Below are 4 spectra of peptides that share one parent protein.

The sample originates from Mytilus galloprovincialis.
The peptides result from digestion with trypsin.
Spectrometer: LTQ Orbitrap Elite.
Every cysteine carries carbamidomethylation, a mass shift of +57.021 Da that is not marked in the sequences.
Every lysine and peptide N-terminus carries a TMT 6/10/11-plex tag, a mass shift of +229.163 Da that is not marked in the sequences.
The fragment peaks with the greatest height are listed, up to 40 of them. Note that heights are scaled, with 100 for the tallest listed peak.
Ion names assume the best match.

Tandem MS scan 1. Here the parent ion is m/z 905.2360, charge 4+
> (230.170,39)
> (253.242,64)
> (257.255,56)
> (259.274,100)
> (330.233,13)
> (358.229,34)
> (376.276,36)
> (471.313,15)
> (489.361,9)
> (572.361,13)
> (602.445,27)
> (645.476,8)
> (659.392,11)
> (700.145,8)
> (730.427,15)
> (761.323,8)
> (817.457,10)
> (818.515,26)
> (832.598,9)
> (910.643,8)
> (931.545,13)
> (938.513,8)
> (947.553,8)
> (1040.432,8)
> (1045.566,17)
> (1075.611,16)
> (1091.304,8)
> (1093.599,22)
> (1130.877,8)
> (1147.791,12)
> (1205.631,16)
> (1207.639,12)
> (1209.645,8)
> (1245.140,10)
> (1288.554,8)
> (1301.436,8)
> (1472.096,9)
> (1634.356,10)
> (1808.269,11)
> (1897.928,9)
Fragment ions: y1 +K = 376.28 | y2 +L = 489.36 | y3 +L = 602.45 | y5 +TD = 818.52 | y6 +E = 947.55 | y7 +Q = 1075.61 | b1 +Q = 358.23 | b2 +L = 471.31 | b3 +T = 572.36 | b4 +S = 659.39 | b5 +A = 730.43 | b6 +S = 817.46 | b8 +LD = 1045.57 | a1 = 330.23 | cleaved tag = 230.17
Leading candidate: QLTSASLDREQLQNLVDDMRQETDLLK
Reliability: 0.99
Not ruled out: -

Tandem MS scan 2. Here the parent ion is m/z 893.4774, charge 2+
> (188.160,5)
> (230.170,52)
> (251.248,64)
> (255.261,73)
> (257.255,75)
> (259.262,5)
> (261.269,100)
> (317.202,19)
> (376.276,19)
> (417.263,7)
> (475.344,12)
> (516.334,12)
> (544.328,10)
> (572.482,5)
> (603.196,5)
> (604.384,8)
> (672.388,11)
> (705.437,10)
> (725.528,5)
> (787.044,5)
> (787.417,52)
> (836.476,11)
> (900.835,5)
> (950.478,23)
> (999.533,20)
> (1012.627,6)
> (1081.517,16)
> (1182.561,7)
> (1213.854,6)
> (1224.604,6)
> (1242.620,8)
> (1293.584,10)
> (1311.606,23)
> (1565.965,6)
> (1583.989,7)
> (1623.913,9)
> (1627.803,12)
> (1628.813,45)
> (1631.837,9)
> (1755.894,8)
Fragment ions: y1 +K = 376.28 | y2 +V = 475.34 | y3 +E = 604.38 | y4 +T = 705.44 | y5 +M = 836.48 | y6 +Y = 999.53 | y8 +QD = 1242.62 | b1 +S = 317.20 | b3 +QV = 544.33 | b4 +Q = 672.39 | b5 +D = 787.42 | b6 +Y = 950.48 | b7 +M = 1081.52 | b8 +T = 1182.56 | b9 +E = 1311.61 | y8-H2O = 1224.60 | b9-H2O = 1293.58 | a2 = 417.26 | a3 = 516.33 | cleaved tag = 230.17
Leading candidate: SQVQDYMTEVK
Reliability: 0.99
Not ruled out: -

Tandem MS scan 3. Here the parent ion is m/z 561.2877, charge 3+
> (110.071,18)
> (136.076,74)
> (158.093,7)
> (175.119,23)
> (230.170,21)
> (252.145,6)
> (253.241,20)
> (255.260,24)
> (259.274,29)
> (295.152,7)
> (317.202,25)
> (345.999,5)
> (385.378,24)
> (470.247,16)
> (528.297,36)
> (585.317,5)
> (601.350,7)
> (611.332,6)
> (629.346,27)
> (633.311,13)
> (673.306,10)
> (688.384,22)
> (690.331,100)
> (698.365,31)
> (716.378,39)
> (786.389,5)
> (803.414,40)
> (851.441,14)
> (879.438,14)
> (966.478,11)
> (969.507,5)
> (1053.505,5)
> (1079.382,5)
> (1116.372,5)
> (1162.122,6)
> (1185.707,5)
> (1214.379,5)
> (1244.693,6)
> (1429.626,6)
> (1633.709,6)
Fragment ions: y1 +R = 175.12 | y4 +SAH = 470.25 | y5 +Y = 633.31 | y6 +G = 690.33 | y7 +L = 803.41 | y8 +Y = 966.48 | y9 +S = 1053.51 | b1 +S = 317.20 | b3 +PN = 528.30 | b4 +T = 629.35 | b5 +S = 716.38 | b6 +Y = 879.44 | y1-NH3 = 158.09 | y2-NH3 = 295.15 | y6-NH3 = 673.31 | y7-NH3 = 786.39 | b4-H2O = 611.33 | b5-H2O = 698.37 | a4 = 601.35 | a5 = 688.38 | a6 = 851.44 | Imm-H = 110.07 | Imm-Y = 136.08 | cleaved tag = 230.17
Leading candidate: SPNTSYLGYSAHR
Reliability: 0.99
Not ruled out: -

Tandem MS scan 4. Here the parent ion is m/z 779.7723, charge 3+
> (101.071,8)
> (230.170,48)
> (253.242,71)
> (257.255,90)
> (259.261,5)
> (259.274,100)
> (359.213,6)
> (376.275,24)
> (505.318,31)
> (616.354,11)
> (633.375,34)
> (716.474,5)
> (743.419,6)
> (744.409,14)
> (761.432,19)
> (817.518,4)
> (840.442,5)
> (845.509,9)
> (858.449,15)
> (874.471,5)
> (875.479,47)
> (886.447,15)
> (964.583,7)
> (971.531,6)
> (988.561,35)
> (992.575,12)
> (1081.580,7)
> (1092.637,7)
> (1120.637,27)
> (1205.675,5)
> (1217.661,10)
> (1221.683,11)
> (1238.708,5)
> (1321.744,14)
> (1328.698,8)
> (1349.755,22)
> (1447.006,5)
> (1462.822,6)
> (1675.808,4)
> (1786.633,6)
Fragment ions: y1 +K = 376.28 | y2 +E = 505.32 | y3 +Q = 633.38 | y4 +Q = 761.43 | y5 +N = 875.48 | y6 +L = 988.56 | y8 +TQ = 1217.66 | b1 +E = 359.21 | b2 +K = 716.47 | b3 +E = 845.51 | b4 +F = 992.58 | b5 +Q = 1120.64 | b6 +T = 1221.68 | b7 +Q = 1349.76 | b8 +L = 1462.82 | y3-NH3 = 616.35 | y4-H2O = 743.42 | y4-NH3 = 744.41 | y5-NH3 = 858.45 | y6-NH3 = 971.53 | y9-NH3 = 1328.70 | a3 = 817.52 | a4 = 964.58 | a5 = 1092.64 | a7 = 1321.74 | Imm-Q = 101.07 | cleaved tag = 230.17
Leading candidate: EKEFQTQLNQQEK
Reliability: 0.99
Not ruled out: -

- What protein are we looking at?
  Fused (MGAL_10B022898, A0A8B6E5F5).

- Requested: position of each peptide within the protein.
  SQVQDYMTEVK (916-926), QLTSASLDREQLQNLVDDMRQETDLLK (1057-1083), EKEFQTQLNQQEK (1105-1117), SPNTSYLGYSAHR (1230-1242).

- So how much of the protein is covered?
  The peptides include 64 of the 1267 residues of the protein (5%).